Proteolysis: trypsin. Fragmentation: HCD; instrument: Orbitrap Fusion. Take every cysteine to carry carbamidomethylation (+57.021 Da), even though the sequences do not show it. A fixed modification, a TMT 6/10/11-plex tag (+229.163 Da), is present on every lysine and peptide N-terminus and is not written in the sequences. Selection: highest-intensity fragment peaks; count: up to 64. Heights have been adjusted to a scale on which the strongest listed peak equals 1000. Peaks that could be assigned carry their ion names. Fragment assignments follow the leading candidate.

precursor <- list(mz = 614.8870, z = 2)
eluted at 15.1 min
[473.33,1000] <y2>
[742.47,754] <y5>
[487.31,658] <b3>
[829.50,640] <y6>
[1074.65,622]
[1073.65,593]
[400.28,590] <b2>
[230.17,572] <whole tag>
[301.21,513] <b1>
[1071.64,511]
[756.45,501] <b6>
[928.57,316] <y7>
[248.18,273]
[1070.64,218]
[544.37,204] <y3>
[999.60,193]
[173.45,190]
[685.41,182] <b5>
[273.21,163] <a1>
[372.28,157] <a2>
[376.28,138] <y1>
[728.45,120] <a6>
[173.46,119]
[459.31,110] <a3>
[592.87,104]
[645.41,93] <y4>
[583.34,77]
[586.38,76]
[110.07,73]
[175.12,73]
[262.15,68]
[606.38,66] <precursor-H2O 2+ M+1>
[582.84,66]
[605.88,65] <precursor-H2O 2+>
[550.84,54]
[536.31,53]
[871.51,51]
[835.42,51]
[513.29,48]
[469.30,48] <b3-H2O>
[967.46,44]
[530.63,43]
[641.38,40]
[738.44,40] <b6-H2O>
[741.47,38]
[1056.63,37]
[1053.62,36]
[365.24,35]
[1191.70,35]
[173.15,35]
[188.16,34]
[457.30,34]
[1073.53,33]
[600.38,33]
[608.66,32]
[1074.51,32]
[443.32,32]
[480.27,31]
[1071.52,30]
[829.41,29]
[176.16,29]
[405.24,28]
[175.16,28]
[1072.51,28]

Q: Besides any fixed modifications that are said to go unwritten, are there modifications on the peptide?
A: No.

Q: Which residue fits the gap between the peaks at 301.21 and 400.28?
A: With a residue mass of 99.07, valine (V) matches the gap of 99.07.

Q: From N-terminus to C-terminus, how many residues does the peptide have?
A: Its length is 8 residues.

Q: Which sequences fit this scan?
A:
1. AVSPTAPK: 99%

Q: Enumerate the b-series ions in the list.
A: b1, b2, b3, b5 and b6.

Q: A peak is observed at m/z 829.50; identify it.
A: m/z 829.50 represents y6, namely the last 6 residues (SPTAPK), charge 1+.